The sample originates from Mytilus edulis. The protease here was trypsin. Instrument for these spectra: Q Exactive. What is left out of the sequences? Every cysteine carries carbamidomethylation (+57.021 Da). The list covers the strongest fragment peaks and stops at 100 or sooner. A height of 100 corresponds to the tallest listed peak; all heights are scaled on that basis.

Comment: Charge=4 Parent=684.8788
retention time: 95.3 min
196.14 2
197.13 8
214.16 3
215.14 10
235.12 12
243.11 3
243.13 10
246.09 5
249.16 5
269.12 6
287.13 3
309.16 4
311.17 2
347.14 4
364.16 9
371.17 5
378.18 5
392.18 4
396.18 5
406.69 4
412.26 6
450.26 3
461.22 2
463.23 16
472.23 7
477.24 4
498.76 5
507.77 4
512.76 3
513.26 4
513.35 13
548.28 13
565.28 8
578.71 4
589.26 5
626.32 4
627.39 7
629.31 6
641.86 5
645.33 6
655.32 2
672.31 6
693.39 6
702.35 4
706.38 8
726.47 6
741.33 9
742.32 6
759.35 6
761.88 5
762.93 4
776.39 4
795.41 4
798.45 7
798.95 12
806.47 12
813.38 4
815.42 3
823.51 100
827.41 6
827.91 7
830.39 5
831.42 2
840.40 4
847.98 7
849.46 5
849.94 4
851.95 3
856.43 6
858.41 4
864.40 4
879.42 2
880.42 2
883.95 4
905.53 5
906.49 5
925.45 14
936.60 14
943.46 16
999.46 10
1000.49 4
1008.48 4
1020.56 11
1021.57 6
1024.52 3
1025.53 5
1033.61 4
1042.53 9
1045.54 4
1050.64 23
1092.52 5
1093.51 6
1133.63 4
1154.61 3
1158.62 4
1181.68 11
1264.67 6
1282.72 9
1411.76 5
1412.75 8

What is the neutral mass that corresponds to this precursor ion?
Neutral mass: 2735.486 Da; formula: (m/z − 1.00728) × 4.

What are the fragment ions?
197.13 = int. PV, 215.14 = int. LE-CO, 235.12 = int. PH, 243.13 = int. LE, 246.09 = int. MN, 309.16 = int. PPN, 311.17 = int. PVN, 347.14 = int. TMN, 364.16 = int. PHE, 396.18 = int. PPNS, 412.26 = y7++, 461.22 = int. PHEP, 463.23 = b9-H2O++, 472.23 = b9++, 512.76 = b10-H2O++, 513.26 = b10-NH3++, 513.35 = y4, 548.28 = b5, 627.39 = y5, 641.86 = y11++, 645.33 = b6, 672.31 = int. PHEPPN, 706.38 = y12++, 726.47 = y6, 762.93 = y13++, 798.45 = y14++, 798.95 = y14++ 13C, 806.47 = y7-NH3, 823.51 = y7, 847.98 = y15++, 856.43 = b8, 925.45 = b9-H2O, 936.60 = y8, 943.46 = b9, 1024.52 = b10-H2O, 1033.61 = y9-NH3, 1042.53 = b10, 1050.64 = y9, 1181.68 = y10, 1282.72 = y11, 1411.76 = y12, 1412.75 = y12 13C

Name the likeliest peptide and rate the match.
LAPHEPPNSVVALETMNLPVNPIKR
ID confidence: high

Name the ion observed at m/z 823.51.
That peak, m/z 823.51, is y7: the last 7 residues (PVNPIKR), charge 1+.

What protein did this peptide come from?
NDUFB6 (MEDL_17043, A0A8S3R5L2), residues 71 to 95.

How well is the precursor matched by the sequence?
Theory gives m/z 684.8771; the error is then +2.5 ppm.

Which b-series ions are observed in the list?
b5, b6, b8, b9 and b10.